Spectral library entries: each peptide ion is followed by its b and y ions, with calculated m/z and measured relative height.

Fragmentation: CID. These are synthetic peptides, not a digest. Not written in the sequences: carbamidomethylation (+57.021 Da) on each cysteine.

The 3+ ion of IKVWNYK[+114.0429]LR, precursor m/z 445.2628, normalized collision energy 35
175.119(13.0) y1
242.186(20.0) b2
265.674(7.0) y3++
288.203(93.0) y2
321.192(5.0) b5++
341.255(9.0) b3
347.206(28.0) y4++
402.724(14.0) b6++
404.227(22.0) y5++
497.267(18.0) y6++
523.793(27.0) b7++
527.334(13.0) b4
530.341(67.0) y3
546.801(100.0) y7++
580.335(14.0) b8++
610.849(91.0) y8++
641.377(10.0) b5
693.404(18.0) y4
804.440(6.0) b6
807.447(13.0) y5

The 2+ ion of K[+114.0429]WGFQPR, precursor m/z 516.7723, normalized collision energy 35
175.119(11.0) y1
272.172(22.0) y2
274.153(2.0) y4++
381.190(2.0) b5++
395.703(22.0) y6++
400.230(11.0) y3
429.224(34.0) b2
429.716(8.0) b6++
486.246(11.0) b3
547.299(12.0) y4
604.320(100.0) y5
633.314(8.0) b4
761.373(16.0) b5
790.399(15.0) y6
858.426(2.0) b6

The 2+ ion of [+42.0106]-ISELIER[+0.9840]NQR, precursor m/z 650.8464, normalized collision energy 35
243.134(2.0) b2
303.178(15.0) y2
372.177(21.0) b3
408.720(2.0) y6++
417.220(73.0) y3
442.740(3.0) b7++
465.262(2.0) y7++
485.261(70.0) b4
499.761(1.0) b8++
529.783(9.0) y8++
573.299(24.0) y9++
574.306(31.0) y4
598.345(100.0) b5
703.348(61.0) y5
727.387(44.0) b6
816.432(38.0) y6
884.472(9.0) b7
929.516(6.0) y7
998.515(11.0) b8
1126.574(16.0) b9
1145.591(2.0) y9